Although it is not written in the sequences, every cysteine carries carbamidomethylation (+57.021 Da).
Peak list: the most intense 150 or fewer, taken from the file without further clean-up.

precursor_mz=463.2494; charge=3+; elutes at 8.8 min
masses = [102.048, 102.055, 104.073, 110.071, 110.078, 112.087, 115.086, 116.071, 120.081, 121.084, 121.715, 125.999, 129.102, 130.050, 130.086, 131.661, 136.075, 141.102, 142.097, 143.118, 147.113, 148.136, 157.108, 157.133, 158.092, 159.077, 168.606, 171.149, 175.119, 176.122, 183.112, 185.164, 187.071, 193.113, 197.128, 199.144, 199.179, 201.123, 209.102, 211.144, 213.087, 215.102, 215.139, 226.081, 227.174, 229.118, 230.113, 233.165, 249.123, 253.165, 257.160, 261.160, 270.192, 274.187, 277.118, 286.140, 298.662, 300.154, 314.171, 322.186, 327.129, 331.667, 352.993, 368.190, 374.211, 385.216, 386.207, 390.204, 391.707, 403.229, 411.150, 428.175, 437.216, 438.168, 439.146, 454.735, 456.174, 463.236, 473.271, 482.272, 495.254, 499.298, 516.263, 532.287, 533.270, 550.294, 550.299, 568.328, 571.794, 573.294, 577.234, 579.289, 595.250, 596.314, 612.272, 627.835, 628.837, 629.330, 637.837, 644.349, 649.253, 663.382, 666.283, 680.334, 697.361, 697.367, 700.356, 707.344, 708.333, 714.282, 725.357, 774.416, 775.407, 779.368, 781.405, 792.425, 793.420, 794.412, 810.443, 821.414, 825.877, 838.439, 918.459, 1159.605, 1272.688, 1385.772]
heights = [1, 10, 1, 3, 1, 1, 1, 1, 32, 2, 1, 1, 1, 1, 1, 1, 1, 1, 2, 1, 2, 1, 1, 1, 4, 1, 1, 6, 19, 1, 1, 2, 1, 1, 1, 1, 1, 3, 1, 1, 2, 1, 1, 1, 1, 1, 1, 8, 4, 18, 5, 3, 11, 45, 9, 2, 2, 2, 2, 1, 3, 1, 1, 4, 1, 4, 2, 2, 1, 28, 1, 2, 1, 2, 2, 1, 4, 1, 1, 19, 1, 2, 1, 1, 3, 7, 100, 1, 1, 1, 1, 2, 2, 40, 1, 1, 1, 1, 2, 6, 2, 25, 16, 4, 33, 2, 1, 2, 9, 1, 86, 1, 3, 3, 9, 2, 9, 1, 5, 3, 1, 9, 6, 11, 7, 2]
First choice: IRPDNELFEVR (99%)
Elemental formula: C61H98N18O19
Mass error: +0.6 ppm
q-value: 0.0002
Residues the ladder does not order: I1-R2, P3-D4
Fragment matches: 102.055 (E immonium); 112.087 (R-NH3 immonium); 120.081 (F immonium); 121.084 (F immonium isotope); 157.108 (y(1)-H2O); 158.092 (y(1)-NH3); 175.119 (y(1)); 176.122 (y(1) isotope); 193.113 (y(3)-H2O 2+); 201.123 (EV-CO internal); 213.087 (PD internal); 229.118 (EV internal); 233.165 (LF-CO internal); 249.123 (FE-CO internal); 253.165 (b(2)-NH3); 257.160 (y(2)-NH3); 261.160 (LF internal); 270.192 (b(2)); 274.187 (y(2)); 277.118 (FE internal); 298.662 (b(5) 2+); 327.129 (PDN internal); 385.216 (y(3)-H2O); 386.207 (y(3)-NH3); 390.204 (ELF internal); 403.229 (y(3)); 456.174 (PDNE internal); 482.272 (b(4)); 532.287 (y(4)-H2O); 533.270 (y(4)-NH3); 550.299 (y(4)); 579.289 (b(5)-NH3); 596.314 (b(5)); 663.382 (y(5)); 697.361 (a(6)); 707.344 (b(6)-H2O); 708.333 (b(6)-NH3); 725.357 (b(6)); 774.416 (y(6)-H2O); 792.425 (y(6)); 810.443 (a(7)); 821.414 (b(7)-NH3); 838.439 (b(7))

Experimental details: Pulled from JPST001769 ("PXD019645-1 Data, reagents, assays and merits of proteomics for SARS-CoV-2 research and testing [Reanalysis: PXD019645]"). Enzyme used for proteolysis: trypsin. Source instrument: Orbitrap Fusion Lumos.